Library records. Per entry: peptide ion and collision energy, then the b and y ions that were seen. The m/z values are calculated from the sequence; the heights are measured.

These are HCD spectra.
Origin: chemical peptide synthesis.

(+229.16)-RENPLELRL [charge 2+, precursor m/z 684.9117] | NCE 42
    132.102 (4%) "y1"
    288.203 (100%) "y2"
    363.708 (14%) "b4++"
    386.271 (27%) "b1"
    401.287 (93%) "y3"
    420.250 (28%) "b5++"
    484.772 (75%) "b6++"
    515.314 (15%) "b2"
    530.330 (6%) "y4"
    541.314 (20%) "b7++"
    619.364 (24%) "b8++"
    629.357 (22%) "b3"
    726.410 (5%) "b4"
    740.466 (18%) "y6"
    839.494 (12%) "b5"
    854.509 (20%) "y7"
    968.536 (62%) "b6"
    983.552 (15%) "y8"
    1081.620 (18%) "b7"

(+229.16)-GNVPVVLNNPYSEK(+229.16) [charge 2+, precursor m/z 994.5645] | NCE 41
    287.192 (24%) "b1"
    376.276 (24%) "y1"
    401.235 (100%) "b2"
    500.303 (58%) "b3"
    505.318 (9%) "y2"
    592.350 (17%) "y3"
    597.356 (8%) "b4"
    696.424 (23%) "b5"
    755.414 (3%) "y4"
    795.493 (11%) "b6"
    852.466 (19%) "y5"
    908.577 (3%) "b7"
    966.509 (3%) "y6"
    1022.620 (2%) "b8"
    1080.552 (2%) "y7"
    1136.662 (1%) "b9"
    1193.636 (1%) "y8"

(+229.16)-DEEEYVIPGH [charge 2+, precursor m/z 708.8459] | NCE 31
    156.077 (55%) "y1"
    213.098 (15%) "y2"
    310.151 (100%) "y3"
    345.197 (3%) "b1"
    423.235 (6%) "y4"
    474.240 (2%) "b2"
    603.282 (3%) "b3"
    732.325 (15%) "b4"
    895.388 (32%) "b5"
    994.457 (52%) "b6"
    1107.541 (39%) "b7"
    1261.615 (2%) "b9"

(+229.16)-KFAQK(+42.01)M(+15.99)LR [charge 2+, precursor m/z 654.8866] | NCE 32
    175.119 (100%) "y1"
    288.203 (26%) "y2"
    437.771 (45%) "b5++"
    505.334 (36%) "b2"
    511.289 (27%) "b6++"
    567.831 (14%) "b7++"
    576.371 (26%) "b3"
    704.429 (54%) "b4"
    733.403 (6%) "y5"
    804.440 (13%) "y6"
    874.535 (39%) "b5"
    1021.570 (9%) "b6"

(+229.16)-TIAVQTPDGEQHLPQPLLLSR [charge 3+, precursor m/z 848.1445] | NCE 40
    175.119 (12%) "y1"
    262.151 (4%) "y2"
    301.205 (1%) "y5++"
    331.218 (18%) "b1"
    375.235 (4%) "y3"
    444.302 (25%) "b2"
    488.319 (4%) "y4"
    515.339 (56%) "b3"
    601.403 (2%) "y5"
    614.407 (46%) "b4"
    698.456 (21%) "y6"
    742.466 (44%) "b5"
    753.891 (2%) "b12++"
    826.515 (7%) "y7"
    843.514 (36%) "b6"
    923.567 (100%) "y8"
    1036.651 (17%) "y9"
    1055.593 (7%) "b8"
    1112.615 (3%) "b9"
    1173.710 (8%) "y10"
    1241.657 (10%) "b10"
    1301.769 (2%) "y11"
    1369.716 (9%) "b11"
    1487.833 (2%) "y13"
    1699.913 (2%) "y15"

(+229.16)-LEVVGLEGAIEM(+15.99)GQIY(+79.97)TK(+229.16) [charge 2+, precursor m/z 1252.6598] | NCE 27
    343.254 (33%) "b1"
    376.276 (35%) "y1"
    472.297 (52%) "b2"
    477.323 (21%) "y2"
    571.365 (69%) "b3"
    670.434 (100%) "b4"
    720.353 (30%) "y3"
    727.455 (27%) "b5"
    833.437 (22%) "y4"
    840.539 (47%) "b6"
    969.582 (77%) "b7"
    1018.517 (34%) "y6"
    1097.640 (31%) "b9"
    1165.553 (31%) "y7"
    1210.724 (64%) "b10"
    1294.595 (27%) "y8"
    1339.767 (34%) "b11"
    1407.679 (24%) "y9"
    1535.738 (46%) "y11"
    1834.886 (28%) "y14"

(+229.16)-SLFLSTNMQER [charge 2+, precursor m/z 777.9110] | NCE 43
    175.119 (100%) "y1"
    317.202 (86%) "b1"
    430.286 (62%) "b2"
    563.261 (10%) "y4"
    577.355 (82%) "b3"
    677.304 (10%) "y5"
    690.439 (33%) "b4"
    777.471 (28%) "b5"
    865.383 (21%) "y7"
    878.518 (15%) "b6"
    978.467 (13%) "y8"
    992.561 (26%) "b7"
    1125.536 (15%) "y9"
    1238.620 (12%) "y10"

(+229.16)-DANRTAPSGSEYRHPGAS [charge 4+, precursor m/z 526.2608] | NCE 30
    106.050 (3%) "y1"
    177.087 (2%) "y2"
    331.161 (32%) "y4"
    343.693 (2%) "b4++"
    345.197 (2%) "b1"
    394.196 (8%) "y7++"
    429.735 (2%) "b6++"
    545.608 (23%) "b13+++"
    550.288 (5%) "b9++"
    586.615 (3%) "y17+++"
    591.294 (100%) "b14+++"
    593.804 (4%) "b10++"
    622.786 (2%) "y12++"
    624.321 (2%) "y6"
    642.652 (11%) "b16+++"
    658.326 (13%) "b11++"
    666.331 (10%) "b17+++"
    787.385 (2%) "y7"
    817.908 (6%) "b13++"

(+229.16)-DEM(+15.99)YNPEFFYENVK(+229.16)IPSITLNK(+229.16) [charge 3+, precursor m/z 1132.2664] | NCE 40
    345.197 (95%) "b1"
    376.276 (69%) "y1"
    474.240 (91%) "b2"
    490.319 (66%) "y2"
    603.403 (31%) "y3"
    621.275 (22%) "b3"
    704.450 (41%) "y4"
    736.484 (9%) "y9++"
    784.339 (8%) "b4"
    786.018 (4%) "y10++"
    817.534 (9%) "y5"
    843.040 (5%) "y11++"
    898.381 (26%) "b5"
    904.567 (9%) "y6"
    907.561 (4%) "y12++"
    989.093 (3%) "y13++"
    1001.619 (100%) "y7"
    1062.627 (1%) "y14++"
    1114.703 (16%) "y8"
    1141.048 (4%) "b14++"
    1197.590 (3%) "b15++"
    1249.209 (4%) "y17++"
    1271.545 (3%) "b8"
    1418.614 (3%) "b9"
    1471.961 (5%) "y9"

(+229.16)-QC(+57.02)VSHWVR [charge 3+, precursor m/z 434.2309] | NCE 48
    175.119 (61%) "y1"
    274.187 (20%) "y2"
    299.166 (3%) "y4++"
    358.229 (100%) "b1"
    460.267 (34%) "y3"
    518.259 (53%) "b2"
    597.326 (9%) "y4"
    617.328 (8%) "b3"
    684.358 (8%) "y5"
    704.360 (4%) "b4"

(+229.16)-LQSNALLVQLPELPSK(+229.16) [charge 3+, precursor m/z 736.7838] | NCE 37
    280.684 (6%) "y3++"
    337.226 (2%) "y4++"
    343.254 (5%) "b1"
    376.276 (16%) "y1"
    450.274 (4%) "y6++"
    463.308 (8%) "y2"
    471.313 (4%) "b2"
    558.345 (2%) "b3"
    560.361 (100%) "y3"
    672.388 (10%) "b4"
    673.445 (17%) "y4"
    743.425 (49%) "b5"
    802.487 (5%) "y5"
    856.509 (71%) "b6"
    899.540 (70%) "y6"
    969.593 (45%) "b7"
    1012.624 (5%) "y7"
    1068.661 (21%) "b8"
    1140.683 (2%) "y8"
    1196.720 (13%) "b9"
    1309.804 (4%) "b10"

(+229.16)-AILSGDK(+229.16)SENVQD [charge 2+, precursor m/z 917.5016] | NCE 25
    262.103 (5%) "y2"
    301.207 (19%) "b1"
    414.291 (31%) "b2"
    475.215 (3%) "y4"
    527.375 (26%) "b3"
    572.361 (11%) "b7++"
    614.407 (13%) "b4"
    615.877 (7%) "b8++"
    680.398 (29%) "b9++"
    737.419 (33%) "b10++"
    786.456 (43%) "b6"
    786.953 (74%) "b11++"
    850.983 (100%) "b12++"
    1048.547 (31%) "y7"
    1220.596 (7%) "y9"
    1307.628 (11%) "y10"
    1420.712 (11%) "y11"
    1533.796 (3%) "y12"

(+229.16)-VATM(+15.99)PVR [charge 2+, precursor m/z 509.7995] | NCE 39
    175.119 (100%) "y1"
    274.187 (1%) "y2"
    329.239 (41%) "b1"
    371.240 (18%) "y3"
    400.276 (26%) "b2"
    501.323 (50%) "b3"
    648.359 (28%) "b4"
    690.360 (5%) "y6"
    844.480 (2%) "b6"

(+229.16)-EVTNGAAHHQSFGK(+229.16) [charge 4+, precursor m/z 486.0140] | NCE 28
    217.152 (2%) "y2++"
    290.686 (9%) "y3++"
    357.196 (2%) "y7+++"
    359.213 (17%) "b1"
    376.276 (17%) "y1"
    380.875 (3%) "y8+++"
    382.867 (4%) "b9+++"
    398.232 (2%) "y5++"
    404.554 (3%) "y9+++"
    423.561 (9%) "y10+++"
    425.553 (9%) "b10+++"
    433.297 (100%) "y2"
    454.564 (19%) "b11+++"
    458.281 (46%) "b2"
    461.576 (7%) "y11+++"
    466.761 (20%) "y6++"
    495.258 (5%) "y12+++"
    505.267 (5%) "b8++"
    522.593 (2%) "b13+++"
    535.291 (21%) "y7++"
    559.329 (28%) "b3"
    570.809 (36%) "y8++"
    573.796 (15%) "b9++"
    580.366 (35%) "y3"
    606.328 (16%) "y9++"
    634.839 (48%) "y10++"
    637.826 (9%) "b10++"
    667.398 (24%) "y4"
    681.342 (16%) "b11++"
    691.860 (25%) "y11++"
    730.393 (21%) "b5"
    795.456 (8%) "y5"
    801.430 (5%) "b6"
    872.468 (4%) "b7"
    932.515 (5%) "y6"
    1009.526 (3%) "b8"